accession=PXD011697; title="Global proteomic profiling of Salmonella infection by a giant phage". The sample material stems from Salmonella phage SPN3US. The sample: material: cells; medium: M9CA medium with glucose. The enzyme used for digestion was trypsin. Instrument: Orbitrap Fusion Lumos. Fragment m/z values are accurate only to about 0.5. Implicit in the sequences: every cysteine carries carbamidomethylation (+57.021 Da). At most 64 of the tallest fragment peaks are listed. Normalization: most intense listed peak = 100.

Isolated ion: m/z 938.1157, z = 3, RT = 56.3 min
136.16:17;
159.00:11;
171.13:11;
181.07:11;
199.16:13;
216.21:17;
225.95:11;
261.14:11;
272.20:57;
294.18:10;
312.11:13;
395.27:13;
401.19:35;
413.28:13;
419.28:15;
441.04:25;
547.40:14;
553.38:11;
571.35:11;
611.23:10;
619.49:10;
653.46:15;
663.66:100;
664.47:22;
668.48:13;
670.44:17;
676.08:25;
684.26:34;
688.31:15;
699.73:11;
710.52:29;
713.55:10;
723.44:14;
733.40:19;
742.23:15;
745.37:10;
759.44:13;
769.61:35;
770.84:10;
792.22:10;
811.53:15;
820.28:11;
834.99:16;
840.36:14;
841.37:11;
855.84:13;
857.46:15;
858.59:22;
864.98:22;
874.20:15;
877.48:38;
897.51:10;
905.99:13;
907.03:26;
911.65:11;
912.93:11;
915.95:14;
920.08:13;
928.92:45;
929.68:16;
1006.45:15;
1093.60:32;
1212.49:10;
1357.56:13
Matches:
  SAQNSTVAVASQPTITYSEGSGEQSANK 99%
Modified residues: none | Calculated mass: 2811.3159 Da | Intensity explained: 26% | Bond coverage: 15 of 27 | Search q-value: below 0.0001 | Precursor neutral mass: 2811.325 Da | Residues the ladder does not order: S1-A2, Q3-N4, S5-V7, A10-Q12, P13-I15, T16-Y17, G22-E23, S25-A26, N27-K28
Interpreted peaks:
136.16: imm Y
159.00: b_2
261.14: y_2
401.19: b_4
419.28: y_4
547.40: y_5
571.35: b_6-18
688.31: b_7
733.40: y_7
759.44: b_8
820.28: y_8
834.99: y_16(2+)
858.59: b_9
877.48: y_9
1006.45: y_10
1093.60: y_11
1357.56: y_13